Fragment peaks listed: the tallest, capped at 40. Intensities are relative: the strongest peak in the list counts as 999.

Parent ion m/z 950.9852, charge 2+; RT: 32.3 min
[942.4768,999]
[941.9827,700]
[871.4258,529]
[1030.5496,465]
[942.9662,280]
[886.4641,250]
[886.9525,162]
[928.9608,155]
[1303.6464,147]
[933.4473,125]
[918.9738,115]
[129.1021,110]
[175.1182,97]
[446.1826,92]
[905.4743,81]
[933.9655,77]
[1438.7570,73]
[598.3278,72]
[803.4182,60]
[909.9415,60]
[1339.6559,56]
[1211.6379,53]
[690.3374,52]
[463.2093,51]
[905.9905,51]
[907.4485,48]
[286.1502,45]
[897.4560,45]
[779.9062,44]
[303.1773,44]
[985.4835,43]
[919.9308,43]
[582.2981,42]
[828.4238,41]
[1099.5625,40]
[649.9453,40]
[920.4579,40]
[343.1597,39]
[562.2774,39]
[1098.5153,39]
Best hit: EVNVRGTDNILQVC(cam)QR
How sure: 99%
Also possible: none found
Precursor mass error: -1.4 ppm
Ion assignments: {"parent-NH3^2": 942.4768, "parent-H2O^2": 941.9827, "b8": 871.4258, "y8": 1030.5496, "y15^2": 886.4641, "y11": 1303.6464, "y1": 175.1182, "y3-NH3": 446.1826, "b13": 1438.7570, "b5": 598.3278, "y6": 803.4182, "b11": 1211.6379, "y5": 690.3374, "y3": 463.2093, "y2-NH3": 286.1502, "y13^2": 779.9062, "y2": 303.1773, "b9": 985.4835, "y14-NH3^2": 828.4238, "b3": 343.1597, "y4": 562.2774}

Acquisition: The sample: run type: standard. Precursors were fragmented using HCD. Origin: chemical peptide synthesis.